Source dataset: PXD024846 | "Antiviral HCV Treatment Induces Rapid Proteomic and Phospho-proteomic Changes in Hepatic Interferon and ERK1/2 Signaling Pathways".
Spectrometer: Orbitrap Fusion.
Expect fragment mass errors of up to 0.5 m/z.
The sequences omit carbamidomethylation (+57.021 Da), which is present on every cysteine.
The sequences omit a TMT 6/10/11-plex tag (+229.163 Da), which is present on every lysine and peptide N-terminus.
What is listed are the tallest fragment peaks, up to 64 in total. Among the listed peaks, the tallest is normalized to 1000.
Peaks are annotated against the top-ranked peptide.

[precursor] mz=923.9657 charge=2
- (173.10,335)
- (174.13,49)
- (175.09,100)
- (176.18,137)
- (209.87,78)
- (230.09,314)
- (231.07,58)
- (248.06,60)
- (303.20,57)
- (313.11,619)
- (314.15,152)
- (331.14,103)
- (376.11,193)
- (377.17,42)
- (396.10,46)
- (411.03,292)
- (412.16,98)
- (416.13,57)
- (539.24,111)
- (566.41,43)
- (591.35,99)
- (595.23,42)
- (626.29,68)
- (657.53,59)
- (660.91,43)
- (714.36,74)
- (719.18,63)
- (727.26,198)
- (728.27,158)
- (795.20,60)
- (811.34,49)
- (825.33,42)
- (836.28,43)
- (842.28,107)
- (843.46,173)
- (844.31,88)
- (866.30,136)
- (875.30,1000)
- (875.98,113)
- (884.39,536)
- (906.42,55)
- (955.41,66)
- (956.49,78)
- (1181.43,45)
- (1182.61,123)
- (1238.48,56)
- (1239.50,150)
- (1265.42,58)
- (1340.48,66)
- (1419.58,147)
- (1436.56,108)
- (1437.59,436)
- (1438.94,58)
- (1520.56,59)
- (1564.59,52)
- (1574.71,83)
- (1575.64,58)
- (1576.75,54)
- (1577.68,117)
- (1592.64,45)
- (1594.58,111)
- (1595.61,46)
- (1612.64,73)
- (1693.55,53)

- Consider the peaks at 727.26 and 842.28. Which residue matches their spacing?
  They sit 115.02 apart, and that matches aspartate (D) (residue mass 115.03).

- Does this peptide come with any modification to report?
  Yes. Modification(s): phosphorylation on T1.

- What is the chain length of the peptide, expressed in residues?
  A total of 12 residues.

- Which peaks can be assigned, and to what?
  y1 +K 376.11, y2 +Y 539.24, y3 +S 626.29, y4 +T 727.26, y5 +D 842.28, y6 +L 955.41, y8 +PE 1181.43, y8 2+ 591.35, y9 +G 1238.48, y11 +PT 1436.56, b1 +T[Phospho] 411.03, y5-NH3 825.33, y11-NH3 1419.58, parent-H3PO4 2+ 875.30, y1 M+1 377.17, b1 M+1 412.16

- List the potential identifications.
  1. T[Phospho]PTGPELDTSYK (confident, 98%)

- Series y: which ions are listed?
  y1, y2, y3, y4, y5, y6, y8, y9 and y11.

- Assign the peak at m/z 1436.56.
  The ion y11 accounts for m/z 1436.56: the last 11 residues (PTGPELDTSYK), charge 1+.